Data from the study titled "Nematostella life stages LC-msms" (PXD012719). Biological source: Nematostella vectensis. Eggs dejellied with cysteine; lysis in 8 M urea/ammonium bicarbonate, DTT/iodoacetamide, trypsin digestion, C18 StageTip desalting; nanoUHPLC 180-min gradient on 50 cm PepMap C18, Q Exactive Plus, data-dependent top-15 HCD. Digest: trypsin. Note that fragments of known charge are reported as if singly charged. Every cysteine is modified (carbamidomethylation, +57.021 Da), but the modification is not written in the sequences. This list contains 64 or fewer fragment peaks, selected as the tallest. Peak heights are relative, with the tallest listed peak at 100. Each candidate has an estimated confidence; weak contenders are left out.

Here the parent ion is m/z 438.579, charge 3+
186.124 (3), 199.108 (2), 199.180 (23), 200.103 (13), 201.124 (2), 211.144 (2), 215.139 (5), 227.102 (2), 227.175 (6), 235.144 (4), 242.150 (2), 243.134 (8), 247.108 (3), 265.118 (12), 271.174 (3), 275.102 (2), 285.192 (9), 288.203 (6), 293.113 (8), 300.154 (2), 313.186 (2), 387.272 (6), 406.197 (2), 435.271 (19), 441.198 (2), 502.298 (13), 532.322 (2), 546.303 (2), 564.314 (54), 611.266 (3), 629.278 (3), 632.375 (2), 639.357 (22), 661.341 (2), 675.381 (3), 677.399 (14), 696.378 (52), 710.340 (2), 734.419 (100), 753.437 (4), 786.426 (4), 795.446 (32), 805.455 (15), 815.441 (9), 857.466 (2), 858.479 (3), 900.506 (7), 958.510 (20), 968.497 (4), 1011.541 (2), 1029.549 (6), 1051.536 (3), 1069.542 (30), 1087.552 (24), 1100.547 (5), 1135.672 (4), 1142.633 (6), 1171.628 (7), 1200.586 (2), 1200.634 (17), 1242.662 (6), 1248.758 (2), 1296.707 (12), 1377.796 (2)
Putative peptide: LLEYVGHDVLR
Confidence in the match: firm
Next best: n/a
Theoretical neutral mass: 1312.7139 Da
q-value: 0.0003
Taxon: Nematostella vectensis
Measured neutral mass: 1312.715 Da
Residues whose order the peaks leave open: L10-R11
Ion assignments: y2 = 288.203 | y3 = 387.272 | y4 = 502.298 | y5 = 639.357 | y6 = 696.378 | y7 = 795.446 | y8 = 958.510 | y9 = 1087.552 | y10 = 1200.634 | b2 = 227.175 | y2-NH3 = 271.174 | y9-H2O = 1069.542 | a2 = 199.180 | int. LEY = 406.197